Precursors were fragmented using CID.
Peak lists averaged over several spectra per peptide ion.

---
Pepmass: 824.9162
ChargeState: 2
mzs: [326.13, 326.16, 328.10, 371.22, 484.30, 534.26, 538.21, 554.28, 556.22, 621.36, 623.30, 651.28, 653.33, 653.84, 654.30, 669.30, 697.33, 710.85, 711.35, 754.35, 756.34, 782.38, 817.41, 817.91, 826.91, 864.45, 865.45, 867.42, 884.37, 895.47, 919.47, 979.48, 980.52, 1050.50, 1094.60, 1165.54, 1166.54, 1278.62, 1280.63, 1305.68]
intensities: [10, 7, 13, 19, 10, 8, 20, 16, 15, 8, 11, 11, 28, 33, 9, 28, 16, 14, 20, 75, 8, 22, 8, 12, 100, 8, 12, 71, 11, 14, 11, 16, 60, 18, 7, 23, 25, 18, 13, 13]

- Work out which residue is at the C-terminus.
  Lysine, written K.

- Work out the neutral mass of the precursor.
  1647.818 Da, from (m/z − 1.00728) × 2.

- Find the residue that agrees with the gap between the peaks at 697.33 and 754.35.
  Observed 57.02, residue mass 57.02, matched to glycine (G).

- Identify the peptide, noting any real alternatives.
  EVDPDIIIGYNIC(cam)K
Certainty: confident, 99%

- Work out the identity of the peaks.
  b3-H2O	326.13
internal PDI	326.16
internal DPD	328.10
y4	534.26
b5-H2O	538.21
b5	556.22
b6-H2O	651.28
y11++	653.33
y11++ isotope	653.84
b6	669.30
y5	697.33
y12++	710.85
y12++ isotope	711.35
y6	754.35
b7	782.38
y7	867.42
b8	895.47
y8	980.52
y11	1305.68

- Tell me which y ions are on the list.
  y4, y5, y6, y7, y8, y11 and y12.